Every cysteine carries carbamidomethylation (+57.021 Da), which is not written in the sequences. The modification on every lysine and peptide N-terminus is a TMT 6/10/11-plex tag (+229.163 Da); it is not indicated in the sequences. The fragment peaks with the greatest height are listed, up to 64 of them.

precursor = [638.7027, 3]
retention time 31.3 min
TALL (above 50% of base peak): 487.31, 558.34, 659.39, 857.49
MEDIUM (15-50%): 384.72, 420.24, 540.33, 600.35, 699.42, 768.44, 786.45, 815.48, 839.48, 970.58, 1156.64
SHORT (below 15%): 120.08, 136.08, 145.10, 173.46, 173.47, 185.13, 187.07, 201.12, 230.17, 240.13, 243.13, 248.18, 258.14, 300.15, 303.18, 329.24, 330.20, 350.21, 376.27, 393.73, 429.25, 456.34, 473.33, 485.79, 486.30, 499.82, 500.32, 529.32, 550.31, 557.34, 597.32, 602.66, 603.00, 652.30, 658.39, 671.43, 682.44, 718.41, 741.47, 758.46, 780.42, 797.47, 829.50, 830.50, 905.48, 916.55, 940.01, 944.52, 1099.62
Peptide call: VAEAVSALEGVTAE(-18.01)K, probability 90%
Mods: dehydration on E14; Monoisotopic mass: 1913.0875 Da; Precursor error: -0.7 ppm; Intensity explained: 74%; Backbone bonds with an ion: 13 of 14; Measured neutral mass: 1913.086 Da
Interpreted peaks: 185.13 internal AL | 187.07 internal EG | 201.12 internal VT | 230.17 cleaved tag | 240.13 internal AVS-H2O | 243.13 internal LE | 258.14 internal AVS | 300.15 internal EAV | 329.24 b1 | 330.20 y4²⁺ | 376.27 y1 | 487.31 y2 | 529.32 b3 | 540.33 y3-H2O | 558.34 y3 | 600.35 b4 | 659.39 y4 | 671.43 a5 | 699.42 b5 | 758.46 y5 | 768.44 b6-H2O | 786.45 b6 | 797.47 y6-H2O | 815.48 y6 | 829.50 a7 | 830.50 a7 iso1 | 839.48 b7-H2O | 857.49 b7 | 944.52 y7 | 970.58 b8 | 1099.62 b9 | 1156.64 b10

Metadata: Source species: Thermochaetoides thermophila. Conditions of this sample: strain: CGMCC 3.17990; material: mycelium; medium: CCM medium; time: 3 days growth; temperature: 30, 50 and 55 °C mixed in one TMT set; fraction: 10. The sample was digested using trypsin. The spectra come from Q Exactive Plus, and fragmentation was by HCD.